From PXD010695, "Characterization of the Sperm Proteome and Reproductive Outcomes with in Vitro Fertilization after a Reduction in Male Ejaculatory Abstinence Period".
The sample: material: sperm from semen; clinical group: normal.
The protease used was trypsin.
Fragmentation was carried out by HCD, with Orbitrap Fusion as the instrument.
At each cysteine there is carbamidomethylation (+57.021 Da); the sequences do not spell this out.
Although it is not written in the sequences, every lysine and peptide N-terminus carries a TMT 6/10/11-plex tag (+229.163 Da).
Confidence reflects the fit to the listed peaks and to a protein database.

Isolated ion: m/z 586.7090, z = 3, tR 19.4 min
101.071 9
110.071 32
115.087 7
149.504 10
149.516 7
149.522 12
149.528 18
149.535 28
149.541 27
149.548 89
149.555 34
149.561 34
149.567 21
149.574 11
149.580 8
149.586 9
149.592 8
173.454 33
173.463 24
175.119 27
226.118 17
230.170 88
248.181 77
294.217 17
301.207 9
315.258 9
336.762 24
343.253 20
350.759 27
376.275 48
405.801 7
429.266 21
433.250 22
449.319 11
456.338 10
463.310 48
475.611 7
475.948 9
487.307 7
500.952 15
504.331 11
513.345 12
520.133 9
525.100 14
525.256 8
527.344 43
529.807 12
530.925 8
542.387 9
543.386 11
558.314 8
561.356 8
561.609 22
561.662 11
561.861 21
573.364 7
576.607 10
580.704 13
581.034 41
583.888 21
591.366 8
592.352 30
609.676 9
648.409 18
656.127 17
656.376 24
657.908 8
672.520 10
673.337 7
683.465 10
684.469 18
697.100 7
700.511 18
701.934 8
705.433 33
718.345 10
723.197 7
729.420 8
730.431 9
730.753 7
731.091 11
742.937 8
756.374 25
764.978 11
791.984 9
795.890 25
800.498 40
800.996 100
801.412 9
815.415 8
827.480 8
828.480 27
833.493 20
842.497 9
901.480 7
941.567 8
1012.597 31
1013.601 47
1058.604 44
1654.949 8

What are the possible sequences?
1. KIPQQLESK - 99%

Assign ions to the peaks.
y1 = 376.275, y2 = 463.310, y3 = 592.352, y4 = 705.433, y5 = 833.493, y7 = 1058.604, y7(2+) = 529.807, b1(2+) = 294.217, b2 = 700.511, b2(2+) = 350.759, b5(2+) = 527.344, b6(2+) = 583.888, b7(2+) = 648.409, a2 = 672.520, p-18(3+) = 580.704, p-17(3+) = 581.034, Imm-Q = 101.071, tag ion = 230.170

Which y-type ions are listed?
y1, y2, y3, y4, y5 and y7.

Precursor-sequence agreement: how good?
Theory gives m/z 586.7079; the error is then +1.8 ppm.